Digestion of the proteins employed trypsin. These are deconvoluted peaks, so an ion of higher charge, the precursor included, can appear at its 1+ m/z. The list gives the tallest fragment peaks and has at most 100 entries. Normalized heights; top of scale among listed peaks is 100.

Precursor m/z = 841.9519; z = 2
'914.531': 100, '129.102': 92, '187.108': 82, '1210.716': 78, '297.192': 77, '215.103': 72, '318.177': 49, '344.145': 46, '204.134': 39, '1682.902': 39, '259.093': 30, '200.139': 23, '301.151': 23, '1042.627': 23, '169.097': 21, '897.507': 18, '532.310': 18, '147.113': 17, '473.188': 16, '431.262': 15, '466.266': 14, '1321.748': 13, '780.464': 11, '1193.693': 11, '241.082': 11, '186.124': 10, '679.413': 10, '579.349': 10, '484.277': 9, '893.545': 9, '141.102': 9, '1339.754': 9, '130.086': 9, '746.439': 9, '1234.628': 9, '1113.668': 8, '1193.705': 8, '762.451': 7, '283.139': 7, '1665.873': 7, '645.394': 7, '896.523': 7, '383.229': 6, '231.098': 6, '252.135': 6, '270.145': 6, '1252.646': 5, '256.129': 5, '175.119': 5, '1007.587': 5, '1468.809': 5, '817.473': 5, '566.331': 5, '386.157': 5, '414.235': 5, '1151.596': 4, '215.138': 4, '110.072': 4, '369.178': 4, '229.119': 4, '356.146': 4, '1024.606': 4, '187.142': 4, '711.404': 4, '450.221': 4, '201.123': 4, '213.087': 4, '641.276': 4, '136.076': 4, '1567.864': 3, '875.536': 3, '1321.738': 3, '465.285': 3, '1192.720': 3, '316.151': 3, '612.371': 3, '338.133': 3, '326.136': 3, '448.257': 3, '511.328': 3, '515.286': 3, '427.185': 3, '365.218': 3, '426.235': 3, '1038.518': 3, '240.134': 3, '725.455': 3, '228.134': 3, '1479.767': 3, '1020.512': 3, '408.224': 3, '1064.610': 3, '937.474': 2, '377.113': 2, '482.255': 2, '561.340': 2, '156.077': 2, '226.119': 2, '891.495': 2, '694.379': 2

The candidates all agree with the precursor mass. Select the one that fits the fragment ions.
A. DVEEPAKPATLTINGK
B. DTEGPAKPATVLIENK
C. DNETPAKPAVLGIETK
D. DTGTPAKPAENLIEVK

Result: A, DVEEPAKPATLTINGK.

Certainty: 99%
Ions assigned: y1-18 129.102 | y1-17 130.086 | int(PA-28) 141.102 | y1 147.113 | int(PA) 169.097 | y2-18 186.124 | a2 187.108 | int(TL-28) 187.142 | int(AK) 200.139 | int(VE-28) 201.123 | y2 204.134 | b2 215.103 | int(TL) 215.138 | int(IN) 228.134 | int(VE) 229.119 | int(EE-28) 231.098 | int(EE-18) 241.082 | int(PAT-18) 252.135 | int(EE) 259.093 | int(PAT) 270.145 | int(PAK) 297.192 | y3-17 301.151 | a3 316.151 | y3 318.177 | b3-18 326.136 | int(EEP-18) 338.133 | b3 344.145 | int(EEP) 356.146 | int(PATL) 383.229 | y4-17 414.235 | int(EPAK) 426.235 | int(EEPA) 427.185 | y4 431.262 | int(PAKPA) 465.285 | b4 473.188 | int(PATLT) 484.277 | y5-17 515.286 | y5 532.310 | int(PAKPAT) 566.331 | b6 641.276 | y6 645.394 | y7 746.439 | y8 817.473 | y9-18 896.523 | y9-17 897.507 | y9 914.531 | y10-18 1024.606 | b10 1038.518 | y10 1042.627 | y11 1113.668 | b11 1151.596 | y12-17 1193.693 | y12 1210.716 | b12-18 1234.628 | b12 1252.646 | y13-18 1321.748 | y13 1339.754 | y14 1468.809 | b14 1479.767 | y15 1567.864 | prec 1682.902